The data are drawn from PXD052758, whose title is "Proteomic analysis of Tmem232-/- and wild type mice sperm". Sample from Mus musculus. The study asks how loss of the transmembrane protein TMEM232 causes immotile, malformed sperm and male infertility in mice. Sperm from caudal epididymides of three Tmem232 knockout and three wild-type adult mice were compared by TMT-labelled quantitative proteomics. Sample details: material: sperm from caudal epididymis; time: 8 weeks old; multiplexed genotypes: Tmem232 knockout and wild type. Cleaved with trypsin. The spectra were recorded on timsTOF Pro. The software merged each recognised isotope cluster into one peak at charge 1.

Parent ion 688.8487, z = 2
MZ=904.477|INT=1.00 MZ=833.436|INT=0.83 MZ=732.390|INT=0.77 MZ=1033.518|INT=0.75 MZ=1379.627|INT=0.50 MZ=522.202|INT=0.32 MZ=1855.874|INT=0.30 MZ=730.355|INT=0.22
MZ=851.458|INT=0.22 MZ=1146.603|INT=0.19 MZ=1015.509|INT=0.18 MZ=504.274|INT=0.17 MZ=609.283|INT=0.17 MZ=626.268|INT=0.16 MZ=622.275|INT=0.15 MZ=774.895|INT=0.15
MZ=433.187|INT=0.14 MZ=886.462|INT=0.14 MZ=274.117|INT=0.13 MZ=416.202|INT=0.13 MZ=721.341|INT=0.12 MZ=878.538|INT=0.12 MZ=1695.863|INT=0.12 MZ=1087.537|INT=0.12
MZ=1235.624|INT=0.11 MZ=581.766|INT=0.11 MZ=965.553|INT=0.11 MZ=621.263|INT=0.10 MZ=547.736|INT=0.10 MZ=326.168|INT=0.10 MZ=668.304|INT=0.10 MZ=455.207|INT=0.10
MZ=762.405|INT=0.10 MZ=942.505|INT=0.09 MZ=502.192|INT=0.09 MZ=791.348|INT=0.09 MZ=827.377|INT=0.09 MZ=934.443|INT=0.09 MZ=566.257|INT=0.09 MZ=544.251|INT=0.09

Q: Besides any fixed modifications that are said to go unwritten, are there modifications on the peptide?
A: No.

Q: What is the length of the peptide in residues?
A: It has 12 residues.

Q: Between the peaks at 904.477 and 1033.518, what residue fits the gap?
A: The separation is 129.041, consistent with glutamate (E) at residue mass 129.043.

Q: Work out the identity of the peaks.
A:
504.274  y4
732.390  y6 +LD
833.436  y7 +T
904.477  y8 +A
1033.518  y9 +E
1146.603  y10 +L
886.462  y8-H2O
1015.509  y9-H2O
326.168  b3-H2O

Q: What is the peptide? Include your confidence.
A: ETLEATLDSLER
Confidence: near certain

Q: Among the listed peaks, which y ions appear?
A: y4, y6, y7, y8, y9 and y10.

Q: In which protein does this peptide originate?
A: Methyltransferase like 27 (Mettl27, Q8BGM4), residues 179 to 190.

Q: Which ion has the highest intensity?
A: Peak m/z 904.477 -> y8: the last 8 residues (ATLDSLER), charge 1+.

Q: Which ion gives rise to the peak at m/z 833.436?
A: The peak at m/z 833.436 is the ion y7, which here means the last 7 residues (TLDSLER), charge 1+.